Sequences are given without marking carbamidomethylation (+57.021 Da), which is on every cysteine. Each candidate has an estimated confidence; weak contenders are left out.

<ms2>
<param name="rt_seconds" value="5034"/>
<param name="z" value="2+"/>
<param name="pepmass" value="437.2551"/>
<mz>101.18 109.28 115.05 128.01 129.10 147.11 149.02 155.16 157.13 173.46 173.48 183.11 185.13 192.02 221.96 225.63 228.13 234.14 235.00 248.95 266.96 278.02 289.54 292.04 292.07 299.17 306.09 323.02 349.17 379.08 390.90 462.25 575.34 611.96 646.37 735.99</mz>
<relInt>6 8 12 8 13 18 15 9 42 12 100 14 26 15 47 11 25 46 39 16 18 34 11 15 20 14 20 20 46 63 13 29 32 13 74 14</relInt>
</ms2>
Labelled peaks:
mz,ion
147.11,y1
234.14,y2
349.17,y3
462.25,y4
575.34,y5
646.37,y6
115.05,b1
228.13,b2
299.17,b3
129.10,y1-H2O
Leading candidate: (carb)-ALALIDSK (85%)
Modifications: carbamylation on the N-terminus; Mass error: -1.2 ppm; Share of listed intensity explained: 34%; Neutral mass: 872.496 Da; Stretches of unproven order: none

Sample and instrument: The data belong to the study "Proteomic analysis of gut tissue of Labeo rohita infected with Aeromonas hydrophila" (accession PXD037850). The sample comes from Labeo rohita. Sample details: material: intestine tissue; treatment: vehicle (PBS injection); time: 48 hours post infection. The digesting enzyme was trypsin. Recorded with HCD fragmentation (instrument: Orbitrap Fusion).